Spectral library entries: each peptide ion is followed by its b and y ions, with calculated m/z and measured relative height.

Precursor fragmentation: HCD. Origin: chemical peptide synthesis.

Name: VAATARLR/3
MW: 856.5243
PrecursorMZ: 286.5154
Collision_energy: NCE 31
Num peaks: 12
171.113 6 b2
175.119 36 y1
222.656 1 y3 2+
258.174 6 y4 2+
288.203 11 y2
308.698 13 y5 2+
344.217 44 y6 2+
379.735 100 y7 2+
444.304 1 y3
515.341 4 y4
616.389 5 y5
687.426 3 y6

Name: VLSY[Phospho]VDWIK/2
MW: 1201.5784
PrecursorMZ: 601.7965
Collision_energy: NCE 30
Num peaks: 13
147.113 25 y1
213.160 21 b2
260.197 5 y2
446.276 13 y3
495.720 11 y7 2+
552.262 13 y8 2+
561.303 4 y4
660.372 10 y5
757.317 3 b6
903.401 13 y6
943.396 11 b7
990.433 100 y7
1103.517 15 y8

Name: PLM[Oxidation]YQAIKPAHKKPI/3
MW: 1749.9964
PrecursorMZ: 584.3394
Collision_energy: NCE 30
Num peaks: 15
211.144 16 b2
229.155 100 y2
357.250 10 y3
358.180 15 b3
395.750 29 y7 2+
459.798 6 y8 2+
521.243 6 b4
697.419 10 y12 2+
697.884 17 b12 2+
720.339 16 b6
761.932 31 b13 2+
770.937 22 y13 2+
790.493 23 y7
827.479 14 y14 2+
833.423 11 b7

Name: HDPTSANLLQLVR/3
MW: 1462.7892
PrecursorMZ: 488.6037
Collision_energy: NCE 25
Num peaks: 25
175.119 8 y1
253.093 6 b2
258.169 3 y4 2+
274.187 10 y2
305.135 6 b6 2+
314.711 9 y5 2+
362.156 12 b7 2+
371.253 2 y6 2+
387.271 24 y3
418.698 20 b8 2+
428.274 1 y7 2+
451.194 5 b4
475.241 4 b9 2+
515.330 100 y4
538.226 12 b5
539.270 1 b10 2+
595.812 1 b11 2+
609.263 14 b6
628.414 60 y5
723.306 59 b7
741.498 10 y6
836.390 27 b8
855.541 5 y7
949.474 3 b9
1077.532 1 b10

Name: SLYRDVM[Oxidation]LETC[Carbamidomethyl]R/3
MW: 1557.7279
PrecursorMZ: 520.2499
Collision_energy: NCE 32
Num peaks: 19
175.119 12 y1
201.123 16 b2
318.161 2 b5 2+
335.150 6 y2
367.695 2 b6 2+
413.183 1 y6 2+
436.197 43 y3
441.213 4 b7 2+
565.240 43 y4
598.282 8 y9 2+
635.315 22 b5
678.324 55 y5
679.813 100 y10 2+
734.383 28 b6
736.355 7 y11 2+
825.359 4 y6
881.419 19 b7
924.428 2 y7
994.503 3 b8

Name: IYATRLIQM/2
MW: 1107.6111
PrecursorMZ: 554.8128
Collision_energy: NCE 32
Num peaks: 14
150.058 8 y1
277.155 15 b2
278.117 5 y2
303.174 1 b5 2+
348.192 2 b3
359.716 1 b6 2+
605.341 7 b5
660.386 3 y5
718.425 13 b6
761.434 14 y6
831.509 20 b7
832.471 100 y7
959.567 8 b8
995.534 40 y8